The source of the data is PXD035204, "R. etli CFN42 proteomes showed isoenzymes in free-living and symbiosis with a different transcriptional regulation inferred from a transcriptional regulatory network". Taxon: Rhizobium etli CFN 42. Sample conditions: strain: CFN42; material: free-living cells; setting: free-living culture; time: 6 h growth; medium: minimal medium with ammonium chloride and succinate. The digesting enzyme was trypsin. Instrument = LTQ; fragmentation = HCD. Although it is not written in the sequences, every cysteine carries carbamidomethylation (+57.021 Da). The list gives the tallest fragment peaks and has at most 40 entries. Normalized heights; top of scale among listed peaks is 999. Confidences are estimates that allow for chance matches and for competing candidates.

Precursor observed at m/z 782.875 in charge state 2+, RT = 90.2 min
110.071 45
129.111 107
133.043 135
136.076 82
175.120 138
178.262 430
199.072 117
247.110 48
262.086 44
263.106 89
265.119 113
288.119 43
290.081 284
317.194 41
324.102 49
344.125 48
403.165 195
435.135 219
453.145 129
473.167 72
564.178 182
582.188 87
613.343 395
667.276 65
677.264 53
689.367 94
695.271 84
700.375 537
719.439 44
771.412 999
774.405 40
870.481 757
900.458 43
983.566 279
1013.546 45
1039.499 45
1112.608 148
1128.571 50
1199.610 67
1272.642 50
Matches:
- EYCELVASPAGAAAR (0.99)
Elemental formula: C66H105N19O23S
Calculated mass: 1563.7351 Da
Share of listed intensity explained: 78%
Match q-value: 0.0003
Neutral mass: 1563.735 Da
Order taken from the database: E1-Y2, P9-A12
Identified fragments:
175.120 → y_1
317.194 → y_3
613.343 → y_7
700.375 → y_8
771.412 → y_9
870.481 → y_10
983.566 → y_11
1112.608 → y_12
1272.642 → y_13
453.145 → b_3
582.188 → b_4
695.271 → b_5
435.135 → b_3-H2O
564.178 → b_4-H2O
677.264 → b_5-H2O
265.119 → a_2
667.276 → a_5
262.086 → int. CE-CO
290.081 → int. CE
324.102 → int. YC
403.165 → int. CEL
133.043 → immonium C(cam)
136.076 → immonium Y